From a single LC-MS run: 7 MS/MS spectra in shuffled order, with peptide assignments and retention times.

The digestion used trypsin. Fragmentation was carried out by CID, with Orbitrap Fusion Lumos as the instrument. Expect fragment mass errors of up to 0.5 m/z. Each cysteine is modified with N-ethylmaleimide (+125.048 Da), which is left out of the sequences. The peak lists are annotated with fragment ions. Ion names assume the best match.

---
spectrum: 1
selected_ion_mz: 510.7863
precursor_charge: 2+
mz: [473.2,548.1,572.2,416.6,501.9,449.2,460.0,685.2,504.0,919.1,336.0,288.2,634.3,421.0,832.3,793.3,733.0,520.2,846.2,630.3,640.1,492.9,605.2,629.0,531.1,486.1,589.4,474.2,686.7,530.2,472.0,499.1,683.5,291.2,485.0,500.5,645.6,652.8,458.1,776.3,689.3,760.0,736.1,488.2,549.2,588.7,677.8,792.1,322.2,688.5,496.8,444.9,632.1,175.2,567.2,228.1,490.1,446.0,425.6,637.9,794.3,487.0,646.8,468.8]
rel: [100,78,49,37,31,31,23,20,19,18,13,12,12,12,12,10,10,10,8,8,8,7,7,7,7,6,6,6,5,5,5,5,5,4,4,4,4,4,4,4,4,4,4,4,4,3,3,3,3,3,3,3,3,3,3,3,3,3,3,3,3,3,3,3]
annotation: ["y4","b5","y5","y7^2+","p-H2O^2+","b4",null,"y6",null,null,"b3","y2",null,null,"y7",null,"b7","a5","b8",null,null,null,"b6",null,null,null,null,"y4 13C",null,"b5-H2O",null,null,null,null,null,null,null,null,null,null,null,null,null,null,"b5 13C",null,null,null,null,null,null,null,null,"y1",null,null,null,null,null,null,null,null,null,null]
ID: GMFLVGQLR, probability 99%
tR = 66.8 min

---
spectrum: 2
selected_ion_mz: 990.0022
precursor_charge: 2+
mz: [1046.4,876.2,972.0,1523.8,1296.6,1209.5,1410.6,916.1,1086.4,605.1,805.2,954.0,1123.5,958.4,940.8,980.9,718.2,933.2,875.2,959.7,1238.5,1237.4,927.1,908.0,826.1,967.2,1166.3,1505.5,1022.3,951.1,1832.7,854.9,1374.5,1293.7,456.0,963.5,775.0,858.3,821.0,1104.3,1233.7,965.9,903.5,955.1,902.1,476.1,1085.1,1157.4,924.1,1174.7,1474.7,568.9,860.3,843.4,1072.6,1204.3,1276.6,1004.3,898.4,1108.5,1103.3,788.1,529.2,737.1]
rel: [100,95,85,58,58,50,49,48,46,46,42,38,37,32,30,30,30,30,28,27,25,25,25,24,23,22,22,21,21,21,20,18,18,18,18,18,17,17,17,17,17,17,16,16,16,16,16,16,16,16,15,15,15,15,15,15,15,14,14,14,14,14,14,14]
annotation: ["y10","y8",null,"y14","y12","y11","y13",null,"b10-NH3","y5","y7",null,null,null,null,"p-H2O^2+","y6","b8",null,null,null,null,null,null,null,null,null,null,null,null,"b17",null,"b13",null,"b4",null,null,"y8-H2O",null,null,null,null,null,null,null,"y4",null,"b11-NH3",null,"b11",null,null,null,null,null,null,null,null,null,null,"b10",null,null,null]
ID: INEVLNSYGIASIEEAEK, probability 99%
tR = 86.1 min

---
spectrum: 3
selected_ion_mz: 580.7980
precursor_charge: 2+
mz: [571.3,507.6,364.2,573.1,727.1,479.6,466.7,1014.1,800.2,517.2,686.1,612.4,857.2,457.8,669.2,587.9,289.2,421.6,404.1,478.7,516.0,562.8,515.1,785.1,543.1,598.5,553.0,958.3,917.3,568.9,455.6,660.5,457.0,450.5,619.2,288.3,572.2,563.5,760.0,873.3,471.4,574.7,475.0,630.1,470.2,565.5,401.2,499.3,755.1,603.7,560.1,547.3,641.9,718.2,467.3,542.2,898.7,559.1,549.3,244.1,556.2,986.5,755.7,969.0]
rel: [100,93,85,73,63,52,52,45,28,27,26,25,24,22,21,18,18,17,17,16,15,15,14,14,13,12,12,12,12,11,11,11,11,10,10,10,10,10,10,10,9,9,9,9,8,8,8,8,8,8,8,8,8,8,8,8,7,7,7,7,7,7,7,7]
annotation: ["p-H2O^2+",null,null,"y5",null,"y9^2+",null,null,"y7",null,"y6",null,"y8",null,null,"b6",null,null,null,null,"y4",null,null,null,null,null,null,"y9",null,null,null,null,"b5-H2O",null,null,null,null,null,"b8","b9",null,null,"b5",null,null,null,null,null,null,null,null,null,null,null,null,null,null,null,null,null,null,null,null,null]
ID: SDTGNIGDILR, probability 99%
tR = 48.2 min

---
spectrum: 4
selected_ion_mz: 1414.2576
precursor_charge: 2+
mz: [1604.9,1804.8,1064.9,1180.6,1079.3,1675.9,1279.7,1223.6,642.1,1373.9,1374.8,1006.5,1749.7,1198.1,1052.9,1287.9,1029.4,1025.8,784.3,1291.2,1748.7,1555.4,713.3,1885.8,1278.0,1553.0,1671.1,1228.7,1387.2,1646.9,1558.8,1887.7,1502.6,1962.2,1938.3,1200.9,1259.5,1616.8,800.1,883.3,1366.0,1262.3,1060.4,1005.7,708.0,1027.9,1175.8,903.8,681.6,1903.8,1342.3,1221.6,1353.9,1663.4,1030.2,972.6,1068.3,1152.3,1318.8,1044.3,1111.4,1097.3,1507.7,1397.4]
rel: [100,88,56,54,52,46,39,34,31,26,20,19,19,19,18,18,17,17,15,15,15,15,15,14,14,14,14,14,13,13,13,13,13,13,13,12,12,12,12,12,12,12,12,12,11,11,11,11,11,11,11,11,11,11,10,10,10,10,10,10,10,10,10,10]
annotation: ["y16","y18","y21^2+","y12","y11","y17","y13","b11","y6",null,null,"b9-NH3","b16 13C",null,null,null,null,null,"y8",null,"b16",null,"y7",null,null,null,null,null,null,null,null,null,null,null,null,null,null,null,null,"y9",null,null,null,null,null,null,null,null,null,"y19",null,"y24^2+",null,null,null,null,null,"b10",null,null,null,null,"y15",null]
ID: QQELAEPQVEAPVEVTPVVAAPVTTPK, probability 99%
tR = 102.5 min

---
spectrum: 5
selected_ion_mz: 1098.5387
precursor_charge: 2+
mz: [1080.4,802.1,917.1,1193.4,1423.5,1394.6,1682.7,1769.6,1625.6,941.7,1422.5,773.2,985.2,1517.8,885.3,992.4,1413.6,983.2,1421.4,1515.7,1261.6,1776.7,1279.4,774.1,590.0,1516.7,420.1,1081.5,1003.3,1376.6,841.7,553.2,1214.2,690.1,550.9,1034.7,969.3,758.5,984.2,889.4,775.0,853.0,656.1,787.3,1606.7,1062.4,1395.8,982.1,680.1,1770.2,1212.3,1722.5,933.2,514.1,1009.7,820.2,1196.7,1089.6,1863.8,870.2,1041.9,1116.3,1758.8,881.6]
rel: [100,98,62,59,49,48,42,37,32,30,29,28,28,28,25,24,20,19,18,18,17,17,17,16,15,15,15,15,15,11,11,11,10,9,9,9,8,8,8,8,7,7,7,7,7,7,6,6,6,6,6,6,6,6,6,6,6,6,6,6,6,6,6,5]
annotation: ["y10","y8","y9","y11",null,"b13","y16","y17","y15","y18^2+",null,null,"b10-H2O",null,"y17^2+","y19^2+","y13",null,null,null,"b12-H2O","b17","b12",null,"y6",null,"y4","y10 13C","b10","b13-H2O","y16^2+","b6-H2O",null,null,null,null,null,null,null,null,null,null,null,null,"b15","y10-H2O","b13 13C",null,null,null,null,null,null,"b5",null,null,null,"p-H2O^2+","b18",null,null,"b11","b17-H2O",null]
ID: VITISGPDGYIYDPDGISGEK, probability 99%
tR = 89.4 min

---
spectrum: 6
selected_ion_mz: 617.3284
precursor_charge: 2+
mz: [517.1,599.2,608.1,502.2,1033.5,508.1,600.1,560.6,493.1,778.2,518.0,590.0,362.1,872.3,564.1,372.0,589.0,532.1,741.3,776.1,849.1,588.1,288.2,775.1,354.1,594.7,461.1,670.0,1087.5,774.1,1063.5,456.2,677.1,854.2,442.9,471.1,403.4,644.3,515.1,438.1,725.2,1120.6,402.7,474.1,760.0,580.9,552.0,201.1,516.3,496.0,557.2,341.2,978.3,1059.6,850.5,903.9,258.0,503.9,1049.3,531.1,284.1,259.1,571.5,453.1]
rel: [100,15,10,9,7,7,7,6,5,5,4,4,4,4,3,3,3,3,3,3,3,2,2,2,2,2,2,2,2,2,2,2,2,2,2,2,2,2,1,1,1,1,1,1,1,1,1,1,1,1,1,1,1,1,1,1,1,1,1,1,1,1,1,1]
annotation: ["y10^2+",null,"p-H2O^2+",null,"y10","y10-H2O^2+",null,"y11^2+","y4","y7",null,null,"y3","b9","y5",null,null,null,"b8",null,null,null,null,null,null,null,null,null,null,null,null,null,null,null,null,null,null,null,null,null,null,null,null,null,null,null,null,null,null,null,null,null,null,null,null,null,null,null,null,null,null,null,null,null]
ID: LSPSATLAMSQK, probability 99%
tR = 30.5 min

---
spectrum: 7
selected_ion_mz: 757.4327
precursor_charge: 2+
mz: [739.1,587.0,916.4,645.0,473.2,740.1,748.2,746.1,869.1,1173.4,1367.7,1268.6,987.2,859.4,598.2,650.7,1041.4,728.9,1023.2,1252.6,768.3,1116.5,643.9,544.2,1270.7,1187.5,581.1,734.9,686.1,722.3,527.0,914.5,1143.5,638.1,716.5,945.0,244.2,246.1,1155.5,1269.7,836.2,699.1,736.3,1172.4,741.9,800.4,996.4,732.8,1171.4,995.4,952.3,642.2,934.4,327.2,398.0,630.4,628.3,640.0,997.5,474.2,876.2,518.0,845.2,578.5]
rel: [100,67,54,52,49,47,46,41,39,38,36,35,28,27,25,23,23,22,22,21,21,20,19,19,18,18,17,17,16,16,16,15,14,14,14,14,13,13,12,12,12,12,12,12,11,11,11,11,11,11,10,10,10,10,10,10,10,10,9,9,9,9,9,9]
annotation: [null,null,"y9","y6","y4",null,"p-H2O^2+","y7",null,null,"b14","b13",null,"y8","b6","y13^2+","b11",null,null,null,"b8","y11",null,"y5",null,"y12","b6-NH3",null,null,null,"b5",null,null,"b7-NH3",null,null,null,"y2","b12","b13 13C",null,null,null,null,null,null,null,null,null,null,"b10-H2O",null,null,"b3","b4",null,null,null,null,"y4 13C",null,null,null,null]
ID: NVLAEAGLTTANIVK, probability 99%
tR = 76.3 min